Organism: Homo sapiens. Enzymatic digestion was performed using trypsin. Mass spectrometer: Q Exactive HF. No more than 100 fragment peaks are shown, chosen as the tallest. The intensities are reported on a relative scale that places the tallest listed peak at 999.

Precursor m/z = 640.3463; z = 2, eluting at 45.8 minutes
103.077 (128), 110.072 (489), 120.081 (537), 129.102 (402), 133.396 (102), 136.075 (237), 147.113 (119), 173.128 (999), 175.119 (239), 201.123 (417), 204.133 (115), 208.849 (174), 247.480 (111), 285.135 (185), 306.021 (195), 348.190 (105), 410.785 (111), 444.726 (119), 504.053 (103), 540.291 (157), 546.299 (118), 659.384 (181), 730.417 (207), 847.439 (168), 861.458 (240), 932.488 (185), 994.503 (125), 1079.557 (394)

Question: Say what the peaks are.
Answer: 147.113 y1 +K, 546.299 y4 +QDR, 659.384 y5 +L, 730.417 y6 +A, 861.458 y7 +M, 932.488 y8 +A, 1079.557 y9 +F, 540.291 y9²⁺, 201.123 b2 +SI, 348.190 b3 +F, 129.102 y1-H2O, 173.128 a2, 120.081 immonium F

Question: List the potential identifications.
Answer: SIFAMALQDRK - 99%

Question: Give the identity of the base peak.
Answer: The identity of the m/z 173.128 peak is a2: the first 2 residues (SI), charge 1+, minus CO.